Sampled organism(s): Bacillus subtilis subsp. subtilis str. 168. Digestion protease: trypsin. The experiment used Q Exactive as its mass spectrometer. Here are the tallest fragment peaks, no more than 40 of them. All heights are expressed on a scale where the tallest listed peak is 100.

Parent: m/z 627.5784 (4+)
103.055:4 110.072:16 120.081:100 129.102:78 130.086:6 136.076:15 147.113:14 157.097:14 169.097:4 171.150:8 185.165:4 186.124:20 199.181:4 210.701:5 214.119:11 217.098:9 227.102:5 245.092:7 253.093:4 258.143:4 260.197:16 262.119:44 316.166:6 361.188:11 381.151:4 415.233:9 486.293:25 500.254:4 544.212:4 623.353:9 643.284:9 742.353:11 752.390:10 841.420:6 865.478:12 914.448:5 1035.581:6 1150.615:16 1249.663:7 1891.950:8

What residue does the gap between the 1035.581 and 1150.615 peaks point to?
The observed gap, 115.034, agrees with the residue mass of asparagine (N) with deamidation, 115.027.

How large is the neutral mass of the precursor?
2506.284 Da, from (m/z − 1.00728) × 4.

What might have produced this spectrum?
GVFNVVYGAHDVVN[Deamidated]GILEHPEIK, probability 98%

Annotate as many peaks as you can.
[(110.072, "Imm-H"), (120.081, "Imm-F"), (129.102, "a2"), (130.086, "y1-NH3"), (136.076, "Imm-Y"), (147.113, "y1"), (157.097, "b2"), (186.124, "NV-CO internal"), (214.119, "NV internal"), (227.102, "PE internal"), (253.093, "HD internal"), (260.197, "y2"), (262.119, "FN internal"), (361.188, "VFN internal"), (381.151, "GAHD internal"), (486.293, "y4"), (500.254, "b5-NH3"), (623.353, "y5"), (752.390, "y6"), (865.478, "y7"), (1035.581, "y9"), (1150.615, "y10"), (1249.663, "y11"), (1891.950, "y17")]

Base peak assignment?
The peak at m/z 120.081 comes from Imm-F, that is, the immonium ion of phenylalanine.